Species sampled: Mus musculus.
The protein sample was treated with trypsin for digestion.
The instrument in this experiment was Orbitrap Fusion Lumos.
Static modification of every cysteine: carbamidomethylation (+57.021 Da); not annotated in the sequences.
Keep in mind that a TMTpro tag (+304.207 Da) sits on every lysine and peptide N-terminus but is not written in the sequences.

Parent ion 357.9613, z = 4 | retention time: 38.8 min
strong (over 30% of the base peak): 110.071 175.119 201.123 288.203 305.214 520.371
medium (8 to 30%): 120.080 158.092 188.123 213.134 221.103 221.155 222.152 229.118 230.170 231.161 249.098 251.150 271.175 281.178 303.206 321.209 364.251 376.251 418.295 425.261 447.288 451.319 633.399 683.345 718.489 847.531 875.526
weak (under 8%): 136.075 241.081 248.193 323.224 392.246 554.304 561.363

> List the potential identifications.
RATLEEHLR
Probability correct: 0.99

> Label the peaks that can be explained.
110.071: imm(H)
175.119: y1
288.203: y2
305.214: intact tag
425.261: y3
158.092: y1-NH3
633.399: b3
847.531: a5
271.175: y2-NH3
231.161: b1^2
683.345: y5
213.134: y3^2
875.526: b5
554.304: y4

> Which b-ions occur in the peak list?
b1, b3 and b5.

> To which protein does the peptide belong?
Centrosomal protein of 170 kDa (Cep170, Q6A065), residues 392 to 400.